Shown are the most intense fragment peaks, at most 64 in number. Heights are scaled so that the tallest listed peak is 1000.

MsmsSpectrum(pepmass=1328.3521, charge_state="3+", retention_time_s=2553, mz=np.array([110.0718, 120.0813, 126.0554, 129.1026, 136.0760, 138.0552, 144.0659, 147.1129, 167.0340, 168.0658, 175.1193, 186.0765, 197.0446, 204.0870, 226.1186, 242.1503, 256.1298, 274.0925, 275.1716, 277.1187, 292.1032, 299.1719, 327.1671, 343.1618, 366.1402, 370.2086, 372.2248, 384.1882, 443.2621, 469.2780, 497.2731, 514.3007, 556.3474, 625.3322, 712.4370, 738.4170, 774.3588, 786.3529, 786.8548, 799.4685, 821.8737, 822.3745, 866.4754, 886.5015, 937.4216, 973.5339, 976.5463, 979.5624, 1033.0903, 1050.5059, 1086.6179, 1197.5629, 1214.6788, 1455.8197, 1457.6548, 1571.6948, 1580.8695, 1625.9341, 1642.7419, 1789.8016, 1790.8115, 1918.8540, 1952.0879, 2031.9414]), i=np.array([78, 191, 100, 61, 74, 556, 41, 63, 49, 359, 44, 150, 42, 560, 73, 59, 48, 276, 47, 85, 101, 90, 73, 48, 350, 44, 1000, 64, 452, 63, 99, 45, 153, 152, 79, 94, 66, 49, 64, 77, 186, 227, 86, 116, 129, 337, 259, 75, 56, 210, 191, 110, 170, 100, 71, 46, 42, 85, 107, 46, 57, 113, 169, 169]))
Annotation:
* 147.1129 = y1
* 275.1716 = y3
* 372.2248 = y4
* 443.2621 = y5
* 556.3474 = y6
* 712.4370 = y8
* 799.4685 = y9
* 886.5015 = y10
* 973.5339 = y11
* 1086.6179 = y12
* 1214.6788 = y13
* 1455.8197 = y15
* 1625.9341 = y17
* 1952.0879 = y21
* 976.5463 = y21++
* 1033.0903 = y22++
* 774.3588 = b6
* 937.4216 = b7
* 1050.5059 = b8
* 1457.6548 = b11
* 1571.6948 = b12
* 786.3529 = b12++
* 1642.7419 = b13
* 821.8737 = b13++
* 1789.8016 = b14
* 1918.8540 = b15
* 2031.9414 = b16
* 129.1026 = y1-H2O
* 226.1186 = int. APG
* 242.1503 = int. LQ
* 256.1298 = int. PTG
* 277.1187 = int. FE
* 299.1719 = int. GLQ
* 327.1671 = int. PTGA
* 370.2086 = int. QLQ
* 384.1882 = int. PTGAG
* 497.2731 = int. PTGAGL
* 110.0718 = Imm-H
* 120.0813 = Imm-F
* 136.0760 = Imm-Y
* 786.8548 = b12++ iso1
* 822.3745 = b13++ iso1
* 1790.8115 = b14 iso1
Call: NDFFLHYIFMENAFELPTGAGLQLQISSSGVIAPGAK
ID confidence: fairly high, 90%
Modifications: none
Molecular formula: C184H276N44O53S
Matched intensity: 64%
Source protein: Apolipoprotein B-100 (APOB, P04114)
Residues: 823-859
Taxon: Homo sapiens
Neutral mass: 3982.034 Da
Residues the ladder does not order: N1-H6, F9-E11, P17-A20, G21-L22, Q23-L24, G30-V31, G35-A36

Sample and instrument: The sample material stems from Homo sapiens. Plasma diluted, SDC reduction/alkylation, trypsin/LysC digestion, StageTip cleanup on automated platform; EASY-nLC 1000, 40 cm C18 column, 45 min gradient, Q Exactive HF, positive mode, top15 DDA. Sample details: material: blood plasma. The protease here was trypsin. These are HCD spectra.